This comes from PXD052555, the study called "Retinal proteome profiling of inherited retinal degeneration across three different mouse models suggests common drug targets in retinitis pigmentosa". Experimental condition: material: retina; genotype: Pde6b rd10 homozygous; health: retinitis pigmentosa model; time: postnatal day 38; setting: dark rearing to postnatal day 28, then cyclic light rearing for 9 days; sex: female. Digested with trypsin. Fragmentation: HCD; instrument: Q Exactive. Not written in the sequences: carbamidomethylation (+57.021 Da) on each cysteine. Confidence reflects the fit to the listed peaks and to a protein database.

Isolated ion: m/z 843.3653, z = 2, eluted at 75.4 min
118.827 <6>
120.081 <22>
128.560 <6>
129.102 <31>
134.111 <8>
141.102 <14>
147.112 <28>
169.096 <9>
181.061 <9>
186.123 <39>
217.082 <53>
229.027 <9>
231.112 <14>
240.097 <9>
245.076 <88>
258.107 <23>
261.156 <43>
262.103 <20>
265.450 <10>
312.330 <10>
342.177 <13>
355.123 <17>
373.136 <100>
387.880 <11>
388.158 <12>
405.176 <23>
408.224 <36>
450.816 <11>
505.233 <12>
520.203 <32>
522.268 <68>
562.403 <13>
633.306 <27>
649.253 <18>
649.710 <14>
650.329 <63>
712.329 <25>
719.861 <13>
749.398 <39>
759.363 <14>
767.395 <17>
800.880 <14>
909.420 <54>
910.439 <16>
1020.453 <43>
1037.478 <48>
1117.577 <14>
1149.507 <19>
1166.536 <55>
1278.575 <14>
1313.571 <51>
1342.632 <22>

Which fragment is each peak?
120.081 (Imm-F), 129.102 (y1-H2O), 147.112 (y1), 217.082 (a2), 240.097 (internal-EQ-H2O), 245.076 (b2), 258.107 (internal-EQ), 261.156 (y2), 342.177 (internal-VQN), 355.123 (b3-H2O), 373.136 (b3), 405.176 (internal-EQF), 408.224 (y3), 505.233 (y4-NH3), 520.203 (b4), 522.268 (y4), 633.306 (y5-NH3), 649.253 (b5), 650.329 (y5), 712.329 (y11-H2O^2+), 749.398 (y6), 909.420 (y7), 1020.453 (y8-NH3), 1037.478 (y8), 1149.507 (y9-NH3), 1166.536 (y9), 1313.571 (y10)

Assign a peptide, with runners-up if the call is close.
DEQFEQCVQNFNK, probability 0.99

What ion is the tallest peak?
You are looking at b3 at m/z 373.136, which corresponds to the first 3 residues (DEQ), charge 1+.

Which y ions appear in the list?
y1, y2, y3, y4, y5, y6, y7, y8, y9 and y10.

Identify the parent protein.
Myc box-dependent-interacting protein 1 (Bin1, O08539), residues 41 to 53.